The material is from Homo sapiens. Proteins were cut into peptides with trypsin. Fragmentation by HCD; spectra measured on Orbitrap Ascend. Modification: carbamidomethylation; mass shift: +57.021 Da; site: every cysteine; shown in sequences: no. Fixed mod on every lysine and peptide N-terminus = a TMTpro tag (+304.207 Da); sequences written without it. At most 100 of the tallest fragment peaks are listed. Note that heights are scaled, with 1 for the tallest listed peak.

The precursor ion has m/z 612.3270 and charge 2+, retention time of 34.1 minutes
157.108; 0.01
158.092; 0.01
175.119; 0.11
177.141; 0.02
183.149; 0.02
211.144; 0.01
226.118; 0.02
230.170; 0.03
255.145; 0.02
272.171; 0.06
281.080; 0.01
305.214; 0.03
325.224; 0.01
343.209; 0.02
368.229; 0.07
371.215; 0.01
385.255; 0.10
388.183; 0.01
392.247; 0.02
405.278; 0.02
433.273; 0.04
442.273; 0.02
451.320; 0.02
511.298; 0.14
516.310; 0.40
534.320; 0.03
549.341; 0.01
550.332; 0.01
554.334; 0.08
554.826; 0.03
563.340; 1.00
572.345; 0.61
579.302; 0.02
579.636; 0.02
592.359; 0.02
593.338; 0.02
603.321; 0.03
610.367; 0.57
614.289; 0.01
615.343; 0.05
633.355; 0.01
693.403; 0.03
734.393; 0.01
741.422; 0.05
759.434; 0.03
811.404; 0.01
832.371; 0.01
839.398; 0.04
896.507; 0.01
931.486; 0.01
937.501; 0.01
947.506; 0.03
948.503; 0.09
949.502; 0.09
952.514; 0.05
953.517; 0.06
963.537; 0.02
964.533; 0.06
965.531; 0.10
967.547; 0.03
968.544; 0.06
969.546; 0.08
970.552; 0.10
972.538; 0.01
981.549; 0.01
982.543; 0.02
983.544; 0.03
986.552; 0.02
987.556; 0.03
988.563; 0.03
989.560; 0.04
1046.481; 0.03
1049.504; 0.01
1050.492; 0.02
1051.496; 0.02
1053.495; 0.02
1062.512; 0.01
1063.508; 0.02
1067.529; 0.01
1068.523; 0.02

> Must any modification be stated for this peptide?
Yes. Present: phosphorylation on T2.

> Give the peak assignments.
y1-H2O = 157.11 | y1-NH3 = 158.09 | y1 = 175.12 | internal PL-CO = 183.15 | internal PL = 211.14 | internal PQ = 226.12 | tag ion = 305.21 | y3-NH3 = 368.23 | y3 = 385.26 | a1 = 405.28 | b1 = 433.27 | b2-H3PO4 = 516.31 | p-H3PO4^2 = 563.34 | y5-NH3 = 593.34 | p-H2O^2 = 603.32 | y5 = 610.37 | b2 = 614.29 | y6-H3PO4 = 693.40 | b4-H3PO4 = 741.42 | a4 = 811.40 | b4 = 839.40

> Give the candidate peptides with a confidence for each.
QT(+79.97)PQPLR
Chance of being right: 90%